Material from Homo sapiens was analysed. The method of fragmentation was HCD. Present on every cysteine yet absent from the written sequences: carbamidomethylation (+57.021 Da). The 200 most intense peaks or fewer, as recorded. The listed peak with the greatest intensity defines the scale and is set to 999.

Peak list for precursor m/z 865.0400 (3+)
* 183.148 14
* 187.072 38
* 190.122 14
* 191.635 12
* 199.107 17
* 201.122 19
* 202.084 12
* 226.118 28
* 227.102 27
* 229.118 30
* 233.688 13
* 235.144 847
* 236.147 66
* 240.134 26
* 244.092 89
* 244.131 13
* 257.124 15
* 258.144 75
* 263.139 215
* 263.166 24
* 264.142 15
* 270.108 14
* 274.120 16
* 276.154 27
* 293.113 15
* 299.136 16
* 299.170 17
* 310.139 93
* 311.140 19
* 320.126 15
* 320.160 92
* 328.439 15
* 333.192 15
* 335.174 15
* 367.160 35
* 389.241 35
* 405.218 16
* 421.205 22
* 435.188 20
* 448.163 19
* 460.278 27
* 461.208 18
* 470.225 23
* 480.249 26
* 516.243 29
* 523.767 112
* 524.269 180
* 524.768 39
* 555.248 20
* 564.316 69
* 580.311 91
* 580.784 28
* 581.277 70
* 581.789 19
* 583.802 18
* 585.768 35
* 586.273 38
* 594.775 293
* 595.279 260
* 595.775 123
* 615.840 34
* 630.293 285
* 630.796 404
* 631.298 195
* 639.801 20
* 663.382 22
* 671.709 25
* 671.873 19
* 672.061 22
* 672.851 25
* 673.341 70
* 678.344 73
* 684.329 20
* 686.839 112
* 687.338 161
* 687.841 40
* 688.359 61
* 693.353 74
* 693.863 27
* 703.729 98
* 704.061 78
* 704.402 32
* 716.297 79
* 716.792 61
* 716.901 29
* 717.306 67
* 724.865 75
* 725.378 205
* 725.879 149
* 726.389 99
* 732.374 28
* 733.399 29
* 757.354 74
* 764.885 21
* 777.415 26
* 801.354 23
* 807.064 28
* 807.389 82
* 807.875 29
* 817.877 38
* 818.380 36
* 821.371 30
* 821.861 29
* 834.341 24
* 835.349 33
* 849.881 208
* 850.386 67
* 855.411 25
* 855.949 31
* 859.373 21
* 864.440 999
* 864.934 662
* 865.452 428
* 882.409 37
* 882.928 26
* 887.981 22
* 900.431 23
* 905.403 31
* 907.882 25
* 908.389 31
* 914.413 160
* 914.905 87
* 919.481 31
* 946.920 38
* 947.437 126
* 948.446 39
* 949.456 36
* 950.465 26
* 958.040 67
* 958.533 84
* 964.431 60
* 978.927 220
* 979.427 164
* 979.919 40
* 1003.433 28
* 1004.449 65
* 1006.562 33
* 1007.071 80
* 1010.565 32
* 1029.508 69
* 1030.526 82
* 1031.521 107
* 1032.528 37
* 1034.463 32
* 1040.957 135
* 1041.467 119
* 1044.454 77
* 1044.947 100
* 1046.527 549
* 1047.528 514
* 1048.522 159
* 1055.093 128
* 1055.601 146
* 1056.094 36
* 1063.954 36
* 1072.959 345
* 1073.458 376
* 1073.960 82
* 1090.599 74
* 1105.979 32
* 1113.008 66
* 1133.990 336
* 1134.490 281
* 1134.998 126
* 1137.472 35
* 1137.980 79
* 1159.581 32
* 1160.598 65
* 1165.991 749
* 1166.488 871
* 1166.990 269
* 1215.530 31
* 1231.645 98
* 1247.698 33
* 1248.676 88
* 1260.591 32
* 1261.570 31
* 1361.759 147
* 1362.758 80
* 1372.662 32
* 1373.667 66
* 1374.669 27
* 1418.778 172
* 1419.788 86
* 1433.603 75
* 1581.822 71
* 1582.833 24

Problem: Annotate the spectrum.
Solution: 276.154 -> y2+ +EK, 389.241 -> y3+ +L, 460.278 -> y4+ +A, 678.344 -> y6+ +M[Oxidation]A, 639.801 -> y11++, 821.371 -> y14++ +EFS, 849.881 -> y15++ +G, 914.413 -> y16++ +E, 978.927 -> y17++ +E, 1044.454 -> y18++ +M, 1072.959 -> y19++ +G, 1137.472 -> y20++ +E, 1165.991 -> y21++ +G, 1215.530 -> y22++ +V, 263.139 -> b2+ +YV, 320.160 -> b3+ +G, 258.144 -> y2-H2O+, 905.403 -> y8-NH3+, 1260.591 -> y11-H2O+, 1261.570 -> y11-NH3+, 630.796 -> y11-H2O++, 882.409 -> y16-CH4SO++, 1040.957 -> y19-CH4SO++, 1063.954 -> y19-H2O++, 1133.990 -> y21-CH4SO++, 235.144 -> a2+, 859.373 -> precursor-NH3+++, 244.092 -> int. GEG, 435.188 -> int. FSEA, 236.147 -> a2+ iso1, 264.142 -> b2+ iso1, 631.298 -> y11-H2O++ iso1, 850.386 -> y15++ iso1, 979.427 -> y17++ iso1, 1041.467 -> y19-CH4SO++ iso1, 1044.947 -> y18++ iso1, 1073.458 -> y19++ iso1, 1073.960 -> y19++ iso2, 1134.490 -> y21-CH4SO++ iso1, 1134.998 -> y21-CH4SO++ iso2, 1137.980 -> y20++ iso1, 1166.488 -> y21++ iso1, 1166.990 -> y21++ iso2

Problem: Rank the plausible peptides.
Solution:
1. YVGEGMEEGEFSEAREDM[Oxidation]AALEK, 0.99

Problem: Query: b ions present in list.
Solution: b2 and b3.

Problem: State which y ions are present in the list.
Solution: y2, y3, y4, y6, y11, y14, y15, y16, y17, y18, y19, y20, y21 and y22.

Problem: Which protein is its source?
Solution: Tubulin alpha-1A chain (TUBA1A, Q71U36), residues 408 to 430 (other genes whose proteins hold it: 3).

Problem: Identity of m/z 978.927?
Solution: mz=978.927; ion=y17++; description=the last 17 residues (EEGEFSEAREDMAALEK), charge 2+